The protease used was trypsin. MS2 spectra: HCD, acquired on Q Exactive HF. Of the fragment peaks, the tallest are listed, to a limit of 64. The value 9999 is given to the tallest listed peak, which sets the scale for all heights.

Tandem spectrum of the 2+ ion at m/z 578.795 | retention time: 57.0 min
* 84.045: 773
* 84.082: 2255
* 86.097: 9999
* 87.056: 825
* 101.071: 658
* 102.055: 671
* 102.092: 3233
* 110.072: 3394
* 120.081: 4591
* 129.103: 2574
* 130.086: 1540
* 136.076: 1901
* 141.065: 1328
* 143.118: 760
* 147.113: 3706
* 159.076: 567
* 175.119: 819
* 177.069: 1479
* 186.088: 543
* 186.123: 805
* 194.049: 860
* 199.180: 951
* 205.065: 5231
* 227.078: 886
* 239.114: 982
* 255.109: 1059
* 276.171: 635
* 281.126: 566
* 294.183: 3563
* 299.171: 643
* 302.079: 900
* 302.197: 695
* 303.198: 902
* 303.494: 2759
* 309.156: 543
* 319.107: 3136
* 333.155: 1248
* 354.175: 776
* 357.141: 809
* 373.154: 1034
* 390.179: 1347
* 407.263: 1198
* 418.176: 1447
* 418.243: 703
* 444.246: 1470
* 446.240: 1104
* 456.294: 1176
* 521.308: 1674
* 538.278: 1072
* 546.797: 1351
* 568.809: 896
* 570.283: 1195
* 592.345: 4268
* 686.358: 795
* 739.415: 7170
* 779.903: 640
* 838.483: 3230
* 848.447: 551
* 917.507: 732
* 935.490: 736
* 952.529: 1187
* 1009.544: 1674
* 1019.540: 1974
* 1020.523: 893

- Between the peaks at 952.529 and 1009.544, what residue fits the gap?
  Measured gap 57.015 versus residue mass 57.021: a match to glycine (G).

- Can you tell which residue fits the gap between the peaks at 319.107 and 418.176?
  Taking the difference yields 99.069, in agreement with valine (V), residue mass 99.068.

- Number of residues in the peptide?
  10 residues.

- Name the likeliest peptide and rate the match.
  M(ox)GNVFANLFK
Confidence in the match: 0.99

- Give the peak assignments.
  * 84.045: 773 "unknown"
* 84.082: 2255 "K-NH3 immonium"
* 86.097: 9999 "L/I immonium"
* 87.056: 825 "N immonium"
* 101.071: 658 "unknown"
* 102.055: 671 "unknown"
* 102.092: 3233 "unknown"
* 110.072: 3394 "unknown"
* 120.081: 4591 "F immonium"
* 129.103: 2574 "y1-H2O"
* 130.086: 1540 "y1-NH3"
* 136.076: 1901 "unknown"
* 141.065: 1328 "b2-CH4SO"
* 143.118: 760 "unknown"
* 147.113: 3706 "y1"
* 159.076: 567 "unknown"
* 175.119: 819 "unknown"
* 177.069: 1479 "a2"
* 186.088: 543 "int AN"
* 186.123: 805 "unknown"
* 194.049: 860 "unknown"
* 199.180: 951 "unknown"
* 205.065: 5231 "b2"
* 227.078: 886 "unknown"
* 239.114: 982 "unknown"
* 255.109: 1059 "b3-CH4SO"
* 276.171: 635 "y2-H2O"
* 281.126: 566 "unknown"
* 294.183: 3563 "y2"
* 299.171: 643 "int ANL"
* 302.079: 900 "b3-NH3"
* 302.197: 695 "unknown"
* 303.198: 902 "unknown"
* 303.494: 2759 "unknown"
* 309.156: 543 "unknown"
* 319.107: 3136 "b3"
* 333.155: 1248 "int FAN"
* 354.175: 776 "b4-CH4SO"
* 357.141: 809 "unknown"
* 373.154: 1034 "unknown"
* 390.179: 1347 "a4"
* 407.263: 1198 "y3"
* 418.176: 1447 "b4"
* 418.243: 703 "unknown"
* 444.246: 1470 "unknown"
* 446.240: 1104 "int FANL"
* 456.294: 1176 "unknown"
* 521.308: 1674 "y4"
* 538.278: 1072 "unknown"
* 546.797: 1351 "precursor-CH4SO^2+"
* 568.809: 896 "unknown"
* 570.283: 1195 "precursor-NH3^2+"
* 592.345: 4268 "y5"
* 686.358: 795 "unknown"
* 739.415: 7170 "y6"
* 779.903: 640 "unknown"
* 838.483: 3230 "y7"
* 848.447: 551 "unknown"
* 917.507: 732 "unknown"
* 935.490: 736 "y8-NH3"
* 952.529: 1187 "y8"
* 1009.544: 1674 "y9"
* 1019.540: 1974 "unknown"
* 1020.523: 893 "unknown"

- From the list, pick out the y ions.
  y1, y2, y3, y4, y5, y6, y7, y8 and y9.

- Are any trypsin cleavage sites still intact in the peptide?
  The peptide contains none.

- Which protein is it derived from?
  ADP-ribosylation factor 1 (Arf1, P61209), residues 1 to 10.